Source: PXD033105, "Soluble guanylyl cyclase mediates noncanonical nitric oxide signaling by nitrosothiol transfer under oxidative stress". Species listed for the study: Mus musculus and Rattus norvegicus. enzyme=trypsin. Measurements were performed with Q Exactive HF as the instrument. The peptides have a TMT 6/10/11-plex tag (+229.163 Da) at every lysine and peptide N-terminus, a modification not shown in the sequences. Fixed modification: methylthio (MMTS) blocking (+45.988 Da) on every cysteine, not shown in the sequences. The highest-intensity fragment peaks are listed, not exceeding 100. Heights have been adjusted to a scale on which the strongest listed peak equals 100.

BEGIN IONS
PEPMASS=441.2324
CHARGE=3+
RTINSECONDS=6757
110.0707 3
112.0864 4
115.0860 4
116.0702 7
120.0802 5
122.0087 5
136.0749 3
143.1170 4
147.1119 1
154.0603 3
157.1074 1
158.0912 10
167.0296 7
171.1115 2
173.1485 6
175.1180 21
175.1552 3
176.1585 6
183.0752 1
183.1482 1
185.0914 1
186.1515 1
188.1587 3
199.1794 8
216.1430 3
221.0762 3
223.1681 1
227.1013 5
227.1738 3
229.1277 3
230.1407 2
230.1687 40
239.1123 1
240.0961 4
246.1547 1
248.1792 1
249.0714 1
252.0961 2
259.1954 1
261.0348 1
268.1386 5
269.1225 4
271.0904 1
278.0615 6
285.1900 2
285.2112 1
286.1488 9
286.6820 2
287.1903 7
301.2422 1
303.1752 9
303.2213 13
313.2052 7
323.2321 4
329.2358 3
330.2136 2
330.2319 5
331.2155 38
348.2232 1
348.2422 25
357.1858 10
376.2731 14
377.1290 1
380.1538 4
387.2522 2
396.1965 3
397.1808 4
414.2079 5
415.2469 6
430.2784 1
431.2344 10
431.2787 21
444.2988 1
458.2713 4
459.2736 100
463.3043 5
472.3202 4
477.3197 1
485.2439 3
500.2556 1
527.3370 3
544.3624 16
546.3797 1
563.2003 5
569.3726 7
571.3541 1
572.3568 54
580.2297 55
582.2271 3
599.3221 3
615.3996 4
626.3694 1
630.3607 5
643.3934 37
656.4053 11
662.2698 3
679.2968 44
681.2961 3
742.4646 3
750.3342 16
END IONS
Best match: TQLAVCQQR [99%]
Molecular formula: C51[13C]4H97N16[15N]O16S2 | Precursor mass error: -6.9 ppm | Matched intensity: 67% | Bonds covered: 8 of 8 | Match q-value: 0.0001 | Residues whose order the peaks leave open: none
Ion assignments:
b2	459.2736
y4	580.2297
b3	572.3568
y5	679.2968
tag ion	230.1687
b1	331.2155
b4	643.3934
y1	175.1180
a2	431.2787
a3	544.3624
y6	750.3342
a1	303.2213
y1-NH3	158.0912
y3	431.2344
y2	303.1752
y2-NH3	286.1488
internal-CQ	278.0615
y3-NH3	414.2079
y4-NH3	563.2003
internal-AV-CO	143.1170
imm(R-NH3)	112.0864
a4	615.3996
internal-VC-CO	221.0762
b5	742.4646
y5-NH3	662.2698
internal-AV	171.1115
b4-NH3	626.3694
internal-VC	249.0714
y1-H2O	157.1074
internal-VCQ	377.1290